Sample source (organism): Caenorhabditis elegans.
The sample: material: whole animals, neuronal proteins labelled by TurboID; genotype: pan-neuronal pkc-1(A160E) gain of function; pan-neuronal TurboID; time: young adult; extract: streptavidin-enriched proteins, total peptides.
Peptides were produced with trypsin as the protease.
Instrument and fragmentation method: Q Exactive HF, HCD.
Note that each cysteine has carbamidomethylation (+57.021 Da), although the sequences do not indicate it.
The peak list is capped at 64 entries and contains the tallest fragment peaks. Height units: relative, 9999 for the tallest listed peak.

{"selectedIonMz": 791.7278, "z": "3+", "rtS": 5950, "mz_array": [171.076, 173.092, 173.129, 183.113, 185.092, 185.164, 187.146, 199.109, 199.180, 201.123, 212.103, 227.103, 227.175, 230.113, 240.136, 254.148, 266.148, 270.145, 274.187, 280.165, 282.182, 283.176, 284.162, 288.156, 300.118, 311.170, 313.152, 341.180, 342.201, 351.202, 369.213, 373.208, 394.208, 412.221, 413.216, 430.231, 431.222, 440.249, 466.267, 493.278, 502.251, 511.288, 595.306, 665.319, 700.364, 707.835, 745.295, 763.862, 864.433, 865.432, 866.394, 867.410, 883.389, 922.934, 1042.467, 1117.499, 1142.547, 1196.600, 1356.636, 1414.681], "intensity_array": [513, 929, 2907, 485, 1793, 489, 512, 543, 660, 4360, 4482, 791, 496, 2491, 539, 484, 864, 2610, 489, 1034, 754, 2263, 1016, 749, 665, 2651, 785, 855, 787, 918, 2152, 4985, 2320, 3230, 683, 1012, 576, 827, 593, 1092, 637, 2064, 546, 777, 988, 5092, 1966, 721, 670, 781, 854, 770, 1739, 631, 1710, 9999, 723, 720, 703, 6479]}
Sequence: AASVTVISTEPSLPHSMYEPEK
Estimated probability: 0.90
Modified residues: none
Molecular formula: C104H165N25O36S
Calculated monoisotopic mass: 2372.1570 Da
Error: +1.9 ppm
Backbone bonds with an ion: 10 of 21
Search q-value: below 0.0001
From protein: Arrestin C-terminal-like domain-containing protein (arrd-25, Q17624)
Protein's organism: Caenorhabditis elegans
Neutral mass: 2372.162 Da
Assigned peaks:
VT-CO internal 173.13
VT-H2O internal 183.11
PS internal 185.09
EP-CO internal 199.11
VT internal 201.12
b3-H2O 212.10
EP internal 227.10
b3 230.11
SVT-H2O internal 270.15
SVT internal 288.16
b4-H2O 311.17
y3 373.21
b5-H2O 412.22
b5 430.23
y4 502.25
b6-H2O 511.29
y5 665.32
y12++ 707.84
PHSMYE internal 745.30
y15++ 866.39
y7 883.39
y16++ 922.93
y9 1117.50
y21-H2O++ 1142.55
y12 1414.68